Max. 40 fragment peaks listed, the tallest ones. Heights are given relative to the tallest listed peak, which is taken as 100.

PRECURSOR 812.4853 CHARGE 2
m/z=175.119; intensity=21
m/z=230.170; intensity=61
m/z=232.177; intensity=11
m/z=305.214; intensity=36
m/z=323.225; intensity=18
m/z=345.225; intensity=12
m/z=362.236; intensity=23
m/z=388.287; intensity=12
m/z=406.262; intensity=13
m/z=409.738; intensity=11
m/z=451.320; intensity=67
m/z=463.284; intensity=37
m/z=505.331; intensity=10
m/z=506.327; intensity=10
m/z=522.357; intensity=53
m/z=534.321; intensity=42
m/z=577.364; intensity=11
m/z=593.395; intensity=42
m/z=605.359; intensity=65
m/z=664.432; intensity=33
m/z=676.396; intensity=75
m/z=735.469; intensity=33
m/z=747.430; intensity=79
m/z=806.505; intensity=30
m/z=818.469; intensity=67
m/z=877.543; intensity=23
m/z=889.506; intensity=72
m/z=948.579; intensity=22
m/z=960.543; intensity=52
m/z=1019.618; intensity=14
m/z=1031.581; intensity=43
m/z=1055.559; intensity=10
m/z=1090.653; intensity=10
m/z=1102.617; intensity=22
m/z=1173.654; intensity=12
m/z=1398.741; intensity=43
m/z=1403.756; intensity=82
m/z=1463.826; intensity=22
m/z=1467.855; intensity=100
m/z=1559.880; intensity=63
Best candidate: (tmtpro)-GTAAAAAAAAAAK(tmtpro) (confidence 99%)
Modified residues: a TMTpro tag on the N-terminus and a TMTpro tag on K13 | Monoisotopic mass: 1622.9601 Da | Mass error: -2.5 ppm | Explained intensity: 67% | Bonds covered: 12 of 12 | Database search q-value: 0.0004 | Taxon: Homo sapiens | Precursor neutral mass: 1622.956 Da | Stretches of unproven order: none
Fragment matches:
451.320 → y1
522.357 → y2
593.395 → y3
664.432 → y4
735.469 → y5
806.505 → y6
877.543 → y7
948.579 → y8
1019.618 → y9
1090.653 → y10
362.236 → b1
463.284 → b2
534.321 → b3
605.359 → b4
676.396 → b5
747.430 → b6
818.469 → b7
889.506 → b8
960.543 → b9
1031.581 → b10
1102.617 → b11
1173.654 → b12
505.331 → y2-NH3
506.327 → a3
577.364 → a4
305.214 → intact tag

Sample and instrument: Taxonomy: Homo sapiens. The peptides result from digestion with trypsin. These spectra were measured on Q Exactive HF-X. Fragment peaks have been charge-reduced to 1+ wherever their charge could be determined.